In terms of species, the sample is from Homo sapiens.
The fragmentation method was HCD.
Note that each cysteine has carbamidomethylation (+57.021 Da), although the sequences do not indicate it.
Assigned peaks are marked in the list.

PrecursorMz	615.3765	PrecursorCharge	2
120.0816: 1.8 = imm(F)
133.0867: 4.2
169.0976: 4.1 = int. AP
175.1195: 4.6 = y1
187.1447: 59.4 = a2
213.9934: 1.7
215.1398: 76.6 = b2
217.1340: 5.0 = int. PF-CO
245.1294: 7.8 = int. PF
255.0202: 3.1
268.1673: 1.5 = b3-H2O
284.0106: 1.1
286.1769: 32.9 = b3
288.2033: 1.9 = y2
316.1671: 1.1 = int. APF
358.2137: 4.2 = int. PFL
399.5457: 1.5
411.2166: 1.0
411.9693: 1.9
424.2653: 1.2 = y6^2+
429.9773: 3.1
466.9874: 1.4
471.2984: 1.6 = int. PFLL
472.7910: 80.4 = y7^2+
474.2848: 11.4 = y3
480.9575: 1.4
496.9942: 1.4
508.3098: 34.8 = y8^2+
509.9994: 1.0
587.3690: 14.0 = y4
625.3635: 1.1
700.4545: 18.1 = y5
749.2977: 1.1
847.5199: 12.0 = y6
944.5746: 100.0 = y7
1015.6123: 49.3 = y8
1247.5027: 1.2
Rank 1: TLAPFLLWLR
Match probability: 0.99
Other candidates: none in contention
Precursor error: +4.3 ppm
Species: Homo sapiens
Neutral mass: 1228.738 Da
Residues whose order the peaks leave open: T1-L2